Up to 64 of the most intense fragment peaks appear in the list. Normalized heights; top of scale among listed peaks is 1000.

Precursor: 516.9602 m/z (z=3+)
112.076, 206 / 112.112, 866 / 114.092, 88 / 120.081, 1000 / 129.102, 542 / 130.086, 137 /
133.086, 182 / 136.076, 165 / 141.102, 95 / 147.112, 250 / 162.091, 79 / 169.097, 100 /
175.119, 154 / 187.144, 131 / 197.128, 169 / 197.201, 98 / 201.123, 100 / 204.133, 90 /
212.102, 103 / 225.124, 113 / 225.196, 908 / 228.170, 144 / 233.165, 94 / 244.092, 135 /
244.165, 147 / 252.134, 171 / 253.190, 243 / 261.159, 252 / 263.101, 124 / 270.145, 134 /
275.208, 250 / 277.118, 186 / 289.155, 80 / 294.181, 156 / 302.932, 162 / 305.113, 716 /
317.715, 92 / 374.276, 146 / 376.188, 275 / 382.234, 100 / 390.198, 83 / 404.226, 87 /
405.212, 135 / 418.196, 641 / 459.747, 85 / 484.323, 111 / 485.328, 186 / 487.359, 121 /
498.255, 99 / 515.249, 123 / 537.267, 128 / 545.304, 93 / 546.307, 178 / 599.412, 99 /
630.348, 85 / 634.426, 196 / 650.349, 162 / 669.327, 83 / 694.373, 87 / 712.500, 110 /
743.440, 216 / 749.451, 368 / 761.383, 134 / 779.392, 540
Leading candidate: [Delta:H(2)C(2)]-YDLPATIDFIVKK, probable
Mods: an acetaldehyde adduct on the N-terminus | Theoretical neutral mass: 1547.8599 Da | Error: -0.7 ppm | Intensity explained: 44% | Bonds covered: 9 of 12 | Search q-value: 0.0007 | Source protein: Gastric triacylglycerol lipase (LIPF, P07098) | Taxon: Homo sapiens
Peaks accounted for: 147.112 is y1, 275.208 is y2, 374.276 is y3, 487.359 is y4, 634.426 is y5, 317.715 is y5^2+, 749.451 is y6, 305.113 is b2, 418.196 is b3, 515.249 is b4, 129.102 is y1-H2O, 130.086 is y1-NH3, 669.327 is b6-H2O, 162.091 is a1, 277.118 is a2, 390.198 is a3, 252.134 is internal PAT-H2O, 270.145 is internal PAT, 376.188 is internal IDF, 498.255 is internal PATID, 120.081 is imm F, 136.076 is imm Y

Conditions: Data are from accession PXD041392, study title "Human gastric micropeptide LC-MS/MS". The specimen is from Homo sapiens. Proteins were digested with trypsin. The spectra come from Orbitrap Fusion Lumos, and fragmentation was by HCD.